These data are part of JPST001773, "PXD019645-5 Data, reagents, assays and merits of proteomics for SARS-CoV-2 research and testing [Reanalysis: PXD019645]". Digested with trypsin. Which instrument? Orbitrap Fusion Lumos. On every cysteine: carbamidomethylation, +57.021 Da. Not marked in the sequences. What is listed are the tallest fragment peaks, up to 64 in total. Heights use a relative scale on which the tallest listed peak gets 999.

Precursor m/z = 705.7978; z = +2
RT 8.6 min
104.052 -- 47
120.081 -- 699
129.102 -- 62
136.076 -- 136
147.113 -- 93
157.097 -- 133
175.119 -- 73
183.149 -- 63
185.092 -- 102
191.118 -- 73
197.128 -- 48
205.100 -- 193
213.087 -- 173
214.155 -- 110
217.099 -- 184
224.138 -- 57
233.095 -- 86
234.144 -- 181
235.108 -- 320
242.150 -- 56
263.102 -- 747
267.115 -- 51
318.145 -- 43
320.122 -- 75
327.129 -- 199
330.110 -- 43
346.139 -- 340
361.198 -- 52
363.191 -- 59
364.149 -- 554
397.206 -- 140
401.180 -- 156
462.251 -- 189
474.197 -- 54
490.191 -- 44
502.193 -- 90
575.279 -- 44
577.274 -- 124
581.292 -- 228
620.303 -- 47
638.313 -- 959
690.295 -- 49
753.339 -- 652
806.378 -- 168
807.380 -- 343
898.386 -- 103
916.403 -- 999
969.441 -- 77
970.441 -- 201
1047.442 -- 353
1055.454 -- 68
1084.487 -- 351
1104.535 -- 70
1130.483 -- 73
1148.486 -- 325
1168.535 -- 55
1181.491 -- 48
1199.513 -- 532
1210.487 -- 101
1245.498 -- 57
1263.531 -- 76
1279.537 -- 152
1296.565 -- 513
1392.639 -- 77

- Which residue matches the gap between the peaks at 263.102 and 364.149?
  The step is 101.047; threonine (T) has residue mass 101.048 and matches it.

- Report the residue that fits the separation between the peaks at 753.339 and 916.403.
  That is a gap of 163.064, so it matches tyrosine (Y) (residue mass 163.063).

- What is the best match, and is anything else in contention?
  FDTMYDGPSYSK
Confidence: firm

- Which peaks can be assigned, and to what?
  imm(M)	104.052
imm(F)	120.081
y1-H2O+	129.102
imm(Y)	136.076
y1+	147.113
internal PS-CO	157.097
internal PS	185.092
internal TM-CO	205.100
internal TM	233.095
y2+	234.144
a2+	235.108
b2+	263.102
b3-H2O+	346.139
b3+	364.149
y3+	397.206
y5+	581.292
y6-H2O+	620.303
y6+	638.313
y7+	753.339
y8-H2O+	898.386
y8+	916.403
y9+	1047.442
y10-H2O+	1130.483
y10+	1148.486
y11-H2O+	1245.498

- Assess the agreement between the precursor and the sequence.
  Calculation gives m/z 705.7977, hence an error of +0.1 ppm.

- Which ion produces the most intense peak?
  The peak at m/z 916.403 belongs to y8+, i.e. the last 8 residues (YDGPSYSK), charge 1+.

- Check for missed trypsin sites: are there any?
  It has none.